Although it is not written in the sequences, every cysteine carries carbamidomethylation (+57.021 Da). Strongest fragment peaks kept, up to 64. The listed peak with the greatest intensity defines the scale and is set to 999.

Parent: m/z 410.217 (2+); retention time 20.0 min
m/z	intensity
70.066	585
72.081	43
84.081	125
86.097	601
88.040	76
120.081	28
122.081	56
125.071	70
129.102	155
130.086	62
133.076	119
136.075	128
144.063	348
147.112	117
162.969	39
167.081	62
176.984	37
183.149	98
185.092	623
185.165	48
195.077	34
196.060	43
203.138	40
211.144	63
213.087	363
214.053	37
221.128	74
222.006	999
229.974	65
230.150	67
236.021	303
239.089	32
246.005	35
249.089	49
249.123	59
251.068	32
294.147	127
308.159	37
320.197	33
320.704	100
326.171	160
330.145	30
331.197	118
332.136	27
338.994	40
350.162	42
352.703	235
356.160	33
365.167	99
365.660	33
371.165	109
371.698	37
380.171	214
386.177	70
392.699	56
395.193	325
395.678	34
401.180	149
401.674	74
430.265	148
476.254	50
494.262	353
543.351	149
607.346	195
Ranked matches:
1. DPLVTM[+15.9949]K 99%
Calculated mass: 818.4208 Da
Intensity explained: 58%
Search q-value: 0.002
Protein: Neuronal cell adhesion molecule (Nrcam, Q810U4)
Precursor neutral mass: 818.419 Da
Explained peaks: 70.066 Imm-P, 72.081 Imm-V, 84.081 Imm-K-NH3, 86.097 Imm-L/I, 88.040 a1, 129.102 y1-H2O, 130.086 y1-NH3, 147.112 y1, 183.149 int PL-CO, 185.092 a2, 195.077 b2-H2O, 211.144 int PL, 213.087 b2, 230.150 y2-CH4SO, 249.089 int TM[+15.9949], 294.147 y2, 308.159 b3-H2O, 320.704 y6-CH4SO++, 326.171 b3, 331.197 y3-CH4SO, 352.703 y6++, 395.193 y3, 430.265 y4-CH4SO, 476.254 y4-H2O, 494.262 y4, 543.351 y5-CH4SO, 607.346 y5

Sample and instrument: Sampled organism(s): Mus musculus. The sample: material: cerebrospinal fluid; extract: ENRICH-iST bead enrichment. Proteins were digested with trypsin. Analysis was carried out on Q Exactive.